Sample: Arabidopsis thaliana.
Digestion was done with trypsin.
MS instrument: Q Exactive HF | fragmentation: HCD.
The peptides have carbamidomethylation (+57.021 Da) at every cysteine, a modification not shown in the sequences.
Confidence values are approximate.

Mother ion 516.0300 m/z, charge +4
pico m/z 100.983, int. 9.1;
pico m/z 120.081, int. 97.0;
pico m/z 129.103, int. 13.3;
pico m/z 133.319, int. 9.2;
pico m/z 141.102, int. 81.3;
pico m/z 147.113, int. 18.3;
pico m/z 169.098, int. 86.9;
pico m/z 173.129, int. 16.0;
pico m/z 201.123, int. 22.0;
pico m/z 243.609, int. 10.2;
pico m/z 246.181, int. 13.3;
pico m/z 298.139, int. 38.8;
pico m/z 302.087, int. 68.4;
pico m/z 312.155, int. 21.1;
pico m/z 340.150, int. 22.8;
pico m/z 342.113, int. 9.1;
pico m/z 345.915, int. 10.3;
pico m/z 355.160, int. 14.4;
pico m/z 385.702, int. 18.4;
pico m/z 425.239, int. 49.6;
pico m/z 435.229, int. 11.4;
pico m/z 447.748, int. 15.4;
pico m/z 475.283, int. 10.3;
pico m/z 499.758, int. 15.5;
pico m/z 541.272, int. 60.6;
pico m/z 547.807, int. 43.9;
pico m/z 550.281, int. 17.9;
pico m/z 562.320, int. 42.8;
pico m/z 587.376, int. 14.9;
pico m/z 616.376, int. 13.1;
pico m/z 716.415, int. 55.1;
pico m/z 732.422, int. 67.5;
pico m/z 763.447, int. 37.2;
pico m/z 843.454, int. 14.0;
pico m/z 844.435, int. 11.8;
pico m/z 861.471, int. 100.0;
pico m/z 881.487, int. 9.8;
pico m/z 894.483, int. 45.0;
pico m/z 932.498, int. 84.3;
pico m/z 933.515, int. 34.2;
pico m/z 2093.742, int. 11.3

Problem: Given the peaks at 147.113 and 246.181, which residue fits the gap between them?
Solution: A gap of 99.068 fits valine (V), residue mass 99.068.

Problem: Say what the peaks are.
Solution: 147.113 y_1 +K, 246.181 y_2 +V, 587.376 y_5 +EVL, 716.415 y_6 +E, 385.702 b_6++, 499.758 b_8++ +VE, 550.281 b_9++ +T, 129.103 y_1-H2O, 541.272 b_9-H2O++, 120.081 imm. F

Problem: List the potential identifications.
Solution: {"RLTHFDVETFVEEVLVK": "very high"}

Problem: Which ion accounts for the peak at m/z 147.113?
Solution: Assignment for m/z 147.113: y_1, i.e. the last residue (K), charge 1+.

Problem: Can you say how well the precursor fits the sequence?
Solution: The theoretical m/z is 516.0308, which gives an error of -1.6 ppm.

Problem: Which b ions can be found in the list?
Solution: b6, b8 and b9.